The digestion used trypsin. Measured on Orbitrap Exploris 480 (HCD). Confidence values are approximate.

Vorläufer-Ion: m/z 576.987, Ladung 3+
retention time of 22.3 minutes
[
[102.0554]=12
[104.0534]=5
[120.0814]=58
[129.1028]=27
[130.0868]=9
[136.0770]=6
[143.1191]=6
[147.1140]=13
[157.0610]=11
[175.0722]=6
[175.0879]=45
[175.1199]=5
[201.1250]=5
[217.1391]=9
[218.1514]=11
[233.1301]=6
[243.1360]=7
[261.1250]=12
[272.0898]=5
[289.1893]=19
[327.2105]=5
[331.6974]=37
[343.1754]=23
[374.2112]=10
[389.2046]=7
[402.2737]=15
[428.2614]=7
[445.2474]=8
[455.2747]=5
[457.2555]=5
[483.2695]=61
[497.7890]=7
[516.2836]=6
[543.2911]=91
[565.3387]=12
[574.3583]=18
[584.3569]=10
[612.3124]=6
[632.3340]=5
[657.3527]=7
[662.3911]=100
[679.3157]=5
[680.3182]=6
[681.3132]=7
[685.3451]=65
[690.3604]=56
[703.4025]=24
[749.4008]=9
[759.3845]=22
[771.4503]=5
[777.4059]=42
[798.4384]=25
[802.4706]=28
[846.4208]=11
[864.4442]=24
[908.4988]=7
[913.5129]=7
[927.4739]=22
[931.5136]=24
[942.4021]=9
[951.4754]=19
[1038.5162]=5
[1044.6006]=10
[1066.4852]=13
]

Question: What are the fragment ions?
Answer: 685.3451 [b6] | 483.2695 [b5] | 802.4706 [y7] | 129.1028 [y1-H2O] | 703.4025 [y6] | 931.5136 [y8] | 343.1754 [b6^2+] | 927.4739 [b8] | 574.3583 [y5] | 147.1140 [y1] | 102.0554 [imm E] | 1044.6006 [y9] | 130.0868 [y1-NH3] | 749.4008 [y13-H2O^2+] | 657.3527 [a6] | 233.1301 [b5-H2O^2+] | 455.2747 [a5] | 457.2555 [y8-H2O^2+]

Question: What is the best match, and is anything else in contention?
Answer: RGTPAW(+15.99)LEVEGEKLK (prob. 0.90)

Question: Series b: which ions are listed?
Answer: b5, b6 and b8.

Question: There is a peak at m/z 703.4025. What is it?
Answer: m/z 703.4025 represents y6, namely the last 6 residues (EGEKLK), charge 1+.

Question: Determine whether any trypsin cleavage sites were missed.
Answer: Yes, 2; the enzyme did not cut after R1 and K13.